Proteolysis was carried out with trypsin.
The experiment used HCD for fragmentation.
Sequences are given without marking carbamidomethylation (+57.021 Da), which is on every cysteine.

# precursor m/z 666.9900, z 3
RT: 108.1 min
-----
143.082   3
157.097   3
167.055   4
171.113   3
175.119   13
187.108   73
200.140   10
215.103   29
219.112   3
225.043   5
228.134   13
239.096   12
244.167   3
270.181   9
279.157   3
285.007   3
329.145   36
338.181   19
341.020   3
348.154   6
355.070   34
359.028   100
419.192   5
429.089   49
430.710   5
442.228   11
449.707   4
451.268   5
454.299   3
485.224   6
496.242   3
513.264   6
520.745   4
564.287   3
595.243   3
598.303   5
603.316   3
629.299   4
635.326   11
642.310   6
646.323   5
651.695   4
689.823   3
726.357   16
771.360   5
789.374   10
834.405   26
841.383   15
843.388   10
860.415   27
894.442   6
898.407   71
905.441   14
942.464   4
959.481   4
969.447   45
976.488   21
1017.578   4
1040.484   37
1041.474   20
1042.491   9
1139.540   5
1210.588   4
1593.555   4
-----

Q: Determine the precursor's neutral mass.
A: The calculation (m/z − 1.00728) × 3 returns 1997.948 Da.

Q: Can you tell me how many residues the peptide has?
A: The peptide has 18 residues.

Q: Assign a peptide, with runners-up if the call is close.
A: DVNLAEFAVAAGDQM(ox)LYR
Reliability: 99%
Close rivals: none close

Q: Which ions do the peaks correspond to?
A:
187.108 → a2+
898.407 → y7+
969.447 → y8+
1040.484 → y9+
329.145 → b3+
215.103 → b2+
860.415 → b8+
834.405 → y7-CH4SO+
976.488 → y9-CH4SO+
338.181 → y2+
726.357 → y5+
841.383 → y6+
905.441 → y8-CH4SO+
175.119 → y1+
228.134 → int(NL)
442.228 → b4+
843.388 → b8-NH3+
789.374 → b7+
200.140 → int(NL-CO)
642.310 → b6+
348.154 → int(AEF)
485.224 → y8++
513.264 → b5+
1139.540 → y10+
771.360 → b7-H2O+
419.192 → int(AEFA)
598.303 → y4+
451.268 → y3+
959.481 → b9+
1210.588 → y11+
942.464 → y17++
520.745 → y9++
449.707 → y7++
143.082 → int(AA)
496.242 → b5-NH3+
219.112 → int(FA)
171.113 → int(AV)

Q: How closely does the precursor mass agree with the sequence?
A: The computed m/z is 666.9912; the error is therefore -1.8 ppm.

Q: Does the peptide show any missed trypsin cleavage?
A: Count: 0.

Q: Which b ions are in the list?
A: b2, b3, b4, b5, b6, b7, b8 and b9.

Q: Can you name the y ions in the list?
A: y1, y2, y3, y4, y5, y6, y7, y8, y9, y10, y11 and y17.